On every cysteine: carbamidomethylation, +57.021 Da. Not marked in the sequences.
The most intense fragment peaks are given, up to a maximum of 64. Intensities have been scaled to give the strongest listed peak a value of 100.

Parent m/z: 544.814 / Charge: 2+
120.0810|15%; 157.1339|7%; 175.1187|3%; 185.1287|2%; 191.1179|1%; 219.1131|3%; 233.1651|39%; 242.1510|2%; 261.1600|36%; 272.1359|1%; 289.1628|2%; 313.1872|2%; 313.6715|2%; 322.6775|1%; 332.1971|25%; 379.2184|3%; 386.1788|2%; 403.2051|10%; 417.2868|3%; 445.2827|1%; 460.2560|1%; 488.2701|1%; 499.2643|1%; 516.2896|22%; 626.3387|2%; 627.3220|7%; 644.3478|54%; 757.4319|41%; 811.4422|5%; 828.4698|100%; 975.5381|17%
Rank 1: LFAIQLNNR, probability 99%
Chemical formula: C49H81N15O13; Intensity explained: 99%; Cleavages seen: 8 of 8; Protein: Eukaryotic translation initiation factor 2A (LOC113492764, A0A7E5VD70); Position in protein: 136-144; Taxon: Trichoplusia ni; Order not shown by the fragments: none
Assigned peaks: 120.0810 immonium F, 157.1339 int AI-CO, 175.1187 y1+, 185.1287 int AI, 191.1179 int FA-CO, 219.1131 int FA, 233.1651 a2+, 242.1510 int IQ, 261.1600 b2+, 272.1359 y2-NH3+, 289.1628 y2+, 313.1872 int AIQ, 322.6775 y5++, 332.1971 b3+, 379.2184 y6++, 386.1788 y3-NH3+, 403.2051 y3+, 417.2868 a4+, 445.2827 b4+, 460.2560 int FAIQ, 488.2701 y8++, 499.2643 y4-NH3+, 516.2896 y4+, 627.3220 y5-NH3+, 644.3478 y5+, 757.4319 y6+, 811.4422 y7-NH3+, 828.4698 y7+, 975.5381 y8+

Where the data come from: Species listed for the study: Spodoptera frugiperda and Trichoplusia ni. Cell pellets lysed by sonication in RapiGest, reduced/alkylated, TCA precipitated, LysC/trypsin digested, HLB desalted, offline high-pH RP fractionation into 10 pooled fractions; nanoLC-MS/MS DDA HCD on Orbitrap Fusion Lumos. Digested with trypsin. Fragments with a clear isotope pattern were recalculated as singly charged ions.